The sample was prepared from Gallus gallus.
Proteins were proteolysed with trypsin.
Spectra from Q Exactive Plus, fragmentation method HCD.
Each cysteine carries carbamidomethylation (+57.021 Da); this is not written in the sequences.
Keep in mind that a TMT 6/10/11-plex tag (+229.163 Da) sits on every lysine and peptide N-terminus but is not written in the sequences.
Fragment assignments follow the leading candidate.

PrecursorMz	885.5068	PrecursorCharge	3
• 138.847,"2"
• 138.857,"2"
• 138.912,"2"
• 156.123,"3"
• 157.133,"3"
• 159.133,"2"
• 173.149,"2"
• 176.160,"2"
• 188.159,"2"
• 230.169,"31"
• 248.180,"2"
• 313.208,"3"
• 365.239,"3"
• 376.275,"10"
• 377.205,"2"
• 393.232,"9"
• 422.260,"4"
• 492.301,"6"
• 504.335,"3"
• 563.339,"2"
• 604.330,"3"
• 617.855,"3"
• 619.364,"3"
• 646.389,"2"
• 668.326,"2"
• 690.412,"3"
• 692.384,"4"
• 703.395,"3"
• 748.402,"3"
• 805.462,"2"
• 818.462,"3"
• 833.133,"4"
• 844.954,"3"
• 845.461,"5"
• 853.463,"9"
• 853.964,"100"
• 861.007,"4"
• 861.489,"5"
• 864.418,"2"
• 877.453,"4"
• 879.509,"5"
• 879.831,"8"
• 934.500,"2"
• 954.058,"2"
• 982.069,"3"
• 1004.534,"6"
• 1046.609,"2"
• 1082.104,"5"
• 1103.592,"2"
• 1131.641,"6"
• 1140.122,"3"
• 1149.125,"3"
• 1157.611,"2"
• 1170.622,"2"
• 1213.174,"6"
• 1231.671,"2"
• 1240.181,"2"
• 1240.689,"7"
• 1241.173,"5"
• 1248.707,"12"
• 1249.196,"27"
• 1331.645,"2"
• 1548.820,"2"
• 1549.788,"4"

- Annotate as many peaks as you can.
  230.169 cleaved tag, 376.275 y1, 393.232 b1, 879.831 precursor-NH3+++, 1131.641 y13++, 492.301 b2, 1082.104 y12++, 879.509 precursor-H2O+++, 877.453 y5, 692.384 b4, 861.007 y8++, 1140.122 b13++, 748.402 y4, 619.364 y3, 365.239 a1, 617.855 y6++, 982.069 y10++, 954.058 b10++, 563.339 b3, 934.500 b6, 805.462 b5, 646.389 b7++

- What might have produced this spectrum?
  YVAEIEKEKEENEK - 99%

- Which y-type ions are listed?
  y1, y3, y4, y5, y6, y8, y10, y12 and y13.